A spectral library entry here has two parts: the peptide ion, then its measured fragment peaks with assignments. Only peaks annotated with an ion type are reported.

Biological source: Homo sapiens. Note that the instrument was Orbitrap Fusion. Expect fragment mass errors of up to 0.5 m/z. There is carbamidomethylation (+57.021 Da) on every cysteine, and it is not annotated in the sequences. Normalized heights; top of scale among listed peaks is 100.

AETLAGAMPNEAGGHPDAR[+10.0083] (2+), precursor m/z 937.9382
185.13 14 y1
201.09 14 b2
256.15 31 y2
284.08 16 b3-H2O
302.15 14 b3
397.20 8 b4-H2O
415.19 7 b4
468.20 22 y4 or b5-H2O
525.17 7 b6-H2O
565.85 14 y11(2+)
596.36 14 b7-H2O
614.30 8 b7
719.37 8 y7
790.43 12 y8
791.42 7 y8+i
919.52 17 y9
1112.44 7 y11-H2O
1130.52 100 y11
1131.51 41 y11+i
1261.59 27 y12
1262.57 15 y12+i
1332.61 15 y13
1333.61 8 y13+i
1389.59 34 y14
1460.63 17 y15
1461.64 11 y15+i
Estimated confidence: near certain, 99%

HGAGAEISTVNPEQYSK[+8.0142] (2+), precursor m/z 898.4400
155.08 29 y1
195.12 80 b2
242.11 42 y2
248.12 33 b3-H2O
266.16 27 b3
405.23 49 y3
523.30 57 b6
533.23 25 y4
608.31 22 a7
636.28 52 b7
759.38 85 y6
760.37 26 y6+i
801.43 100 y15(2+)
824.52 40 b9
856.47 24 y7-NH3
873.42 37 y7
905.44 24 b10-H2O
923.47 28 b10
1020.47 24 b11-NH3
1037.45 87 b11
1038.46 43 b11+i
1160.59 40 y10
1161.49 25 y10+i
1263.60 26 b13
Estimated confidence: near certain, 99%

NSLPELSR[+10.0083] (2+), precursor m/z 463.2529
184.12 10 b2-H2O
185.17 33 y1
202.11 20 b2
254.11 6 y2-H2O
272.11 8 y2
297.14 14 b3-H2O
306.28 21 y5(2+)
315.14 14 b3
385.22 20 y3
386.21 6 y3+i
514.26 13 y4
593.31 12 y5-H2O
611.34 100 y5
612.33 30 y5+i
724.46 9 y6
Estimated confidence: near certain, 99%

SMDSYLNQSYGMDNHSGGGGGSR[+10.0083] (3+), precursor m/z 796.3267
185.09 19 y1
191.14 93 a2
219.06 52 b2
334.13 48 b3
391.22 19 y9(2+)
403.13 24 b4-H2O
421.17 21 b4
448.26 20 y10(2+)
500.31 20 y6
505.79 18 y11(2+)
557.27 74 y7
558.28 18 y7+i
599.90 64 y13(2+)
644.29 100 y8
645.24 24 y8+i
681.53 59 y14(2+)
724.95 73 y15(2+)
781.35 65 y9
782.33 17 y9+i
846.03 69 y17(2+)
895.33 80 y10
896.36 24 y10+i
902.55 39 y18(2+)
1010.37 51 y11
1011.37 26 y11+i
1029.70 63 b20(2+)
1141.45 26 y12
1198.42 86 y13
1199.44 49 y13+i
1361.52 49 y14
1362.52 32 y14+i
1448.51 52 y15
1449.46 39 y15+i
Estimated confidence: near certain, 99%